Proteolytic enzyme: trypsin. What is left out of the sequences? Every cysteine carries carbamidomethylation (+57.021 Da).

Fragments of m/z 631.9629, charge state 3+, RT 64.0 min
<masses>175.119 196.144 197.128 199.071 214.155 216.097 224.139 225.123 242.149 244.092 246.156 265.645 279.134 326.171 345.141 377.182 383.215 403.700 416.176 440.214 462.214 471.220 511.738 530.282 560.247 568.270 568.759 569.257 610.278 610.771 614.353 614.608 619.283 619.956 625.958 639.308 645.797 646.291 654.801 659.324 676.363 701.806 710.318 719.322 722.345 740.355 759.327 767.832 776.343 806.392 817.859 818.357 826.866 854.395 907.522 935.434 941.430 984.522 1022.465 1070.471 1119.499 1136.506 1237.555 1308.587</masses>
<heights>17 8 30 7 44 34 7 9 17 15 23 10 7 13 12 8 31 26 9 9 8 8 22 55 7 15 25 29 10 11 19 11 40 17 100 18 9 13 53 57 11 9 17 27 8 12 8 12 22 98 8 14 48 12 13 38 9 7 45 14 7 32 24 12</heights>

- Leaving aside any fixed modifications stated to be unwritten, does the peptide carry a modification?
  Modifications to report: none.

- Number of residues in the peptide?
  Its length is 16 residues.

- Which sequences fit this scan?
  {"QLTNEATNSEFEFHAR": "99%"}

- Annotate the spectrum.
  precursor-H2O+++ = 625.958, y6+ = 806.392, y5+ = 659.324, y4+ = 530.282, y11++ = 654.801, y14++ = 826.866, y8+ = 1022.465, a2+ = 214.155, y10++ = 619.283, y7+ = 935.434, internal-TN = 216.097, y9+ = 1136.506, y3+ = 383.215, b5-NH3+ = 569.257, y12++ = 719.322, y6++ = 403.700, y9++ = 568.759, y10+ = 1237.555, y2+ = 246.156, y8++ = 511.738, y13++ = 776.343, b6-H2O+ = 639.308, y12-H2O++ = 710.318, b2+ = 242.149, y1+ = 175.119, internal-NE = 244.092, b5-H2O+ = 568.270, y14-NH3++ = 818.357, b10-H2O+ = 1070.471, b3-NH3+ = 326.171, y11-NH3++ = 646.291, b7-H2O+ = 740.355, internal-TNE = 345.141, y13-NH3++ = 767.832, b8-H2O+ = 854.395, y11+ = 1308.587, y10-NH3++ = 610.771, y4++ = 265.645, y10-H2O++ = 610.278, b9-H2O+ = 941.430, b2-NH3+ = 225.123, b4-NH3+ = 440.214, internal-TNEA = 416.176, y11-H2O++ = 645.797, y14-H2O++ = 817.859, y9-NH3++ = 560.247, b2-H2O+ = 224.139

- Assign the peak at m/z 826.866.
  The ion observed at m/z 826.866 is y14++. It represents the last 14 residues (TNEATNSEFEFHAR), charge 2+.